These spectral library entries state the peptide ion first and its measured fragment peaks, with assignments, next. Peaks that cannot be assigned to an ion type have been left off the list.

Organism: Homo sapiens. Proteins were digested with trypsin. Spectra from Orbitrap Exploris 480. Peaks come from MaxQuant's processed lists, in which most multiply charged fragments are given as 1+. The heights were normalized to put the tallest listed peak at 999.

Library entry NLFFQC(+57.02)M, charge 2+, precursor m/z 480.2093
120.081	789	imm(F)
133.043	637	imm(C(cam))
150.059	704	y1
200.140	999	a2
228.135	498	b2
310.089	367	y2
375.203	649	b3
Certainty: highly likely, 90%